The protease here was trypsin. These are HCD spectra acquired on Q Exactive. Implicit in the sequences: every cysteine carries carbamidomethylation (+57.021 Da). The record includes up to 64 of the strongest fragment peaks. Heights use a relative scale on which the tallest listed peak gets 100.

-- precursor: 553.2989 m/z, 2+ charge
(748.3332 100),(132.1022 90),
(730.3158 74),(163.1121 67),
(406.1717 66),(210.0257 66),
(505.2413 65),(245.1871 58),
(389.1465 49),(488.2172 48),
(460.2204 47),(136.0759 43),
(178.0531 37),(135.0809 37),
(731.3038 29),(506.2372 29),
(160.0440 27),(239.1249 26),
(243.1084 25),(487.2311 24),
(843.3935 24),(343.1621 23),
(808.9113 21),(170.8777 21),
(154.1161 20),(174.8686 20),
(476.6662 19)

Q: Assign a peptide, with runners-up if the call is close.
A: QNYVQDLLI
Estimated confidence: confident

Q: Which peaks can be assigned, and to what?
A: {"132.1022": "y1", "136.0759": "Imm-Y", "243.1084": "b2", "245.1871": "y2", "343.1621": "internal-VQD", "389.1465": "b3-NH3", "406.1717": "b3", "487.2311": "b4-H2O", "488.2172": "b4-NH3", "505.2413": "b4", "730.3158": "b6-H2O", "731.3038": "b6-NH3", "748.3332": "b6", "843.3935": "b7-H2O"}